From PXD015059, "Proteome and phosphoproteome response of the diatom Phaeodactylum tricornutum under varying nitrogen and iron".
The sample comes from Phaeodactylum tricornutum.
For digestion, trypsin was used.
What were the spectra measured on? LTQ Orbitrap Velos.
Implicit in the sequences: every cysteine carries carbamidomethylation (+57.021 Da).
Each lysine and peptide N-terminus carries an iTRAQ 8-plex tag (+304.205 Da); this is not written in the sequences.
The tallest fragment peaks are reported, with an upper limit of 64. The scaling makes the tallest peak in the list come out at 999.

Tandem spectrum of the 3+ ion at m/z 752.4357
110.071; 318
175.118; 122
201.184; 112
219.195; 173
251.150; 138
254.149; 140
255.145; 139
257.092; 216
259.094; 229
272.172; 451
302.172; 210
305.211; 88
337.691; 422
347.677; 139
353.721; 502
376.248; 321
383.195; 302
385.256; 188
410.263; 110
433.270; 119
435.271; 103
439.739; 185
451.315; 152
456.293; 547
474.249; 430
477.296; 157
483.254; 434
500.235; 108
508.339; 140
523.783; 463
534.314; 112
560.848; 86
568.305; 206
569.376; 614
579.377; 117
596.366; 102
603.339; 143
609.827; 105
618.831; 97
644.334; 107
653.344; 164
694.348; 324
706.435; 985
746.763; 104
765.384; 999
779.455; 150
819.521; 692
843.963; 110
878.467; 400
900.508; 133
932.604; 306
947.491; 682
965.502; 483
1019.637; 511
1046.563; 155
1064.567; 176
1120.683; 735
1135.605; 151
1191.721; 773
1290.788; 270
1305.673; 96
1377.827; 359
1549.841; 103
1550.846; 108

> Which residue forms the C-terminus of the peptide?
Arginine, i.e. R.

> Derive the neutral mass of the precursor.
The calculation (m/z − 1.00728) × 3 returns 2254.285 Da.

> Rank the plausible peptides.
- ATGCALSVATSLLHLAIPR (confidence 99%)

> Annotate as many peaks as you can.
765.384 -> b5, 706.435 -> y6, 1191.721 -> y11, 1120.683 -> y10, 819.521 -> y7, 947.491 -> b7-H2O, 569.376 -> y5, 456.293 -> y4, 1019.637 -> y9, 353.721 -> y6^2, 965.502 -> b7, 272.172 -> y2, 878.467 -> b6, 1377.827 -> y13, 694.348 -> b4, 376.248 -> b1, 110.071 -> immonium H, 932.604 -> y8, 1290.788 -> y12, 302.172 -> int(TSL), 385.256 -> y3, 1064.567 -> b8, 477.296 -> b2, 1046.563 -> b8-H2O, 1135.605 -> b9, 255.145 -> y2-NH3, 251.150 -> int(LH), 900.508 -> b15^2, 175.118 -> y1, 534.314 -> b3, 843.963 -> b14^2, 410.263 -> y7^2, 1550.846 -> b13 M+1, 746.763 -> parent-NH3^3, 435.271 -> int(LHLA), 1549.841 -> b13, 596.366 -> y11^2, 1305.673 -> b11-H2O, 305.211 -> whole tag, 560.848 -> y10^2

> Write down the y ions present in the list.
y1, y2, y3, y4, y5, y6, y7, y8, y9, y10, y11, y12 and y13.